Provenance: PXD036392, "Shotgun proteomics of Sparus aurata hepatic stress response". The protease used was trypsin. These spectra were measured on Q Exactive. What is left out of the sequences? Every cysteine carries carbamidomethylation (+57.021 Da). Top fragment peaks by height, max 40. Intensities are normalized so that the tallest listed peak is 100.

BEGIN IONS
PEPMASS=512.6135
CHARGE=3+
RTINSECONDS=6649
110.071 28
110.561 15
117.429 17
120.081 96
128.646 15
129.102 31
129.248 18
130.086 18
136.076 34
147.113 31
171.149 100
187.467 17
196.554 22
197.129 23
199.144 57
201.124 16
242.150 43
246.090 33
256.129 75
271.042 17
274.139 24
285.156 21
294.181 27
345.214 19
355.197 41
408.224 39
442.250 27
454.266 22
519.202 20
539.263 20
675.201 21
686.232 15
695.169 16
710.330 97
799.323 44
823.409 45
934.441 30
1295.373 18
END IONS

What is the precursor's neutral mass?
(m/z − 1.00728) × 3 = 1534.819 Da.

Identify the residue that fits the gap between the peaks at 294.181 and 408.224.
With a residue mass of 114.043, asparagine (N) matches the gap of 114.043.

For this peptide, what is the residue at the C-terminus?
K (lysine).

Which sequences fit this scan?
{"VVSSVLQLGNMNFK": 0.99}

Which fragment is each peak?
171.149 a2+, 710.330 y6+, 120.081 imm(F), 256.129 VSS-H2O internal, 199.144 b2+, 823.409 y7+, 242.150 LQ internal, 355.197 b4-H2O+, 408.224 y3+, 246.090 NM internal, 147.113 y1+, 129.102 y1-H2O+, 934.441 y8-NH3+, 294.181 y2+, 274.139 VSS internal, 454.266 b5-H2O+, 285.156 LGN internal, 539.263 y4+, 130.086 y1-NH3+

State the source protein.
Myosin-9 (MYH9, A0A671YF00), residues 338 to 351.

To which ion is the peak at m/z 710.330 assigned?
For m/z 710.330, the assignment is y6+: the last 6 residues (GNMNFK), charge 1+.

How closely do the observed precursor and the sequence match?
The mass error is +0.6 ppm, as the calculated m/z is 512.6132.

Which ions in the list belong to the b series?
b2.